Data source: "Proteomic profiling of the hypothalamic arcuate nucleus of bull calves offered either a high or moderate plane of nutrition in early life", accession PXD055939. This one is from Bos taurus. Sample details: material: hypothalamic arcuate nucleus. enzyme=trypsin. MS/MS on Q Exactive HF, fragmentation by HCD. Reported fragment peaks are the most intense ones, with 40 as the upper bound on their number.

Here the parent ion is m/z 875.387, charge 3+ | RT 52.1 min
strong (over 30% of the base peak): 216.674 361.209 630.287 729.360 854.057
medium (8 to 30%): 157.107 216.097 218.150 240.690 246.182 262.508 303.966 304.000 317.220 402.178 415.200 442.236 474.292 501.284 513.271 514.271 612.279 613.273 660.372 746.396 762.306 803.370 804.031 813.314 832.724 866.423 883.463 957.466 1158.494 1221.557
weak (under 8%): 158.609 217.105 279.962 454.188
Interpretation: SEM(ox)EM(ox)AHLYSLC(cam)DAAHAQTEVAK 90%
Elemental formula: C108H170N30O40S3
Theoretical neutral mass: 2623.1353 Da
Matched intensity: 23%
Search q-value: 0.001
From protein: Mitochondrial import receptor subunit TOM70 (TOMM70, Q08E34)
Observed mass: 2623.139 Da
Residues the ladder does not order: S1-A6, H7-D13, A17-E20, A22-K23
Ion assignments: 218.150 [y2+]; 317.220 [y3+]; 746.396 [y7+]; 883.463 [y8+]; 442.236 [y8++]; 513.271 [y10++]; 957.466 [y17++]; 854.057 [p-CH4SO+++]